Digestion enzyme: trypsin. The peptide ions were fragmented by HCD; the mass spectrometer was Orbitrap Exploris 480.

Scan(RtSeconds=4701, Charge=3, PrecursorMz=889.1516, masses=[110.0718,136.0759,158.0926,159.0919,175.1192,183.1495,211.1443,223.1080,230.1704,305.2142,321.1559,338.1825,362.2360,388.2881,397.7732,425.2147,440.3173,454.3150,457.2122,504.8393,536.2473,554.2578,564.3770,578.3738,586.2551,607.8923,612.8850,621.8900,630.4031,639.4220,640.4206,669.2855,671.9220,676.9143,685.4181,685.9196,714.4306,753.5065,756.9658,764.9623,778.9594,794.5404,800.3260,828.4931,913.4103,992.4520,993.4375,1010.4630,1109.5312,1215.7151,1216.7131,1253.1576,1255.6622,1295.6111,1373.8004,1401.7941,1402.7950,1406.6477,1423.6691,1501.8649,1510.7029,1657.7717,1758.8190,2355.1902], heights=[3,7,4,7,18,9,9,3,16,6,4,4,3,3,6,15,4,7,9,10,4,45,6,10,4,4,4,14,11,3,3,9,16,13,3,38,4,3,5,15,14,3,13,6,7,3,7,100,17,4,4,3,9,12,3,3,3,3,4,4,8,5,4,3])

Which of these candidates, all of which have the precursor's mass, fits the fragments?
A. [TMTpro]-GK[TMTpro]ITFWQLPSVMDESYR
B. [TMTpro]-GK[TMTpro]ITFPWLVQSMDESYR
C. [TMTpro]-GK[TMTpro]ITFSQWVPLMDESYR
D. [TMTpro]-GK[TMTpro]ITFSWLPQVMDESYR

C: [TMTpro]-GK[TMTpro]ITFSQWVPLMDESYR. Matches (b and y ions) = 15 for A, 15 for B, 25 for C and 17 for D.

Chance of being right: 99%
Ion assignments:
- 136.0759: imm(Y)
- 158.0926: y1-NH3
- 159.0919: imm(W)
- 175.1192: y1
- 183.1495: PL-CO internal
- 211.1443: PL internal
- 305.2142: intact tag
- 321.1559: y2-NH3
- 338.1825: y2
- 362.2360: b1
- 397.7732: b2++
- 425.2147: y3
- 454.3150: b3++
- 457.2122: y7++
- 504.8393: b4++
- 536.2473: y4-H2O
- 554.2578: y4
- 578.3738: b5++
- 586.2551: PLMDE internal
- 612.8850: b6-H2O++
- 621.8900: b6++
- 669.2855: y5
- 676.9143: b7-H2O++
- 685.9196: b7++
- 778.9594: b8++
- 794.5404: b2
- 800.3260: y6
- 828.4931: b9++
- 913.4103: y7
- 992.4520: y8-H2O
- 993.4375: y8-NH3
- 1010.4630: y8
- 1109.5312: y9
- 1295.6111: y10
- 1406.6477: y11-NH3
- 1423.6691: y11
- 1510.7029: y12
- 1657.7717: y13
- 1758.8190: y14